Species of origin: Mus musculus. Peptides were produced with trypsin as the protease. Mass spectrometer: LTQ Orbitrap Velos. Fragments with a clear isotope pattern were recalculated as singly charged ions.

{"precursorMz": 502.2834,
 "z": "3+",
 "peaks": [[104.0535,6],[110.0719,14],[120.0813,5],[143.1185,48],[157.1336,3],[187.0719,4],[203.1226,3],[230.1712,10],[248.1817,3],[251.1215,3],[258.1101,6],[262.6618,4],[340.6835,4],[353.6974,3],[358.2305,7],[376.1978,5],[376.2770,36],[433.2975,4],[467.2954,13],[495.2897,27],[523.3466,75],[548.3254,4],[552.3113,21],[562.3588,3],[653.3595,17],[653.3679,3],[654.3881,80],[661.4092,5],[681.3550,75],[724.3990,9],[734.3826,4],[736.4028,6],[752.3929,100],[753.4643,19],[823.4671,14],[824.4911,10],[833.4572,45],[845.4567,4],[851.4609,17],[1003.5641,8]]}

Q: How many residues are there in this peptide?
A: 10 residues.

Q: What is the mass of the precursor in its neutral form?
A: Mass (neutral) 1503.828 Da, computed as (m/z − 1.00728) × 3.

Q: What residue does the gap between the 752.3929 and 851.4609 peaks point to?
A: For a gap of 99.0680, the match is valine (V), with residue mass 99.0684.

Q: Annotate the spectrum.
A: immonium M (104.0535); immonium H (110.0719); immonium F (120.0813); int(GE) (187.0719); intact tag (230.1712); int(GEA) (258.1101); b2 (358.2305); y1 (376.2770); a3 (467.2954); b3 (495.2897); y2 (523.3466); b4 (552.3113); a5 (653.3595); y3 (654.3881); b5 (681.3550); a6 (724.3990); b6-H2O (734.3826); b6 (752.3929); a7 (823.4671); y5 (824.4911); b7-H2O (833.4572); b7 (851.4609)

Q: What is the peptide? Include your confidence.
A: [+229.1629]-AGHGEAVMFK[+229.1629]
Reliability: very strong, 99%

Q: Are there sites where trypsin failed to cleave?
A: Missed cleavages: none.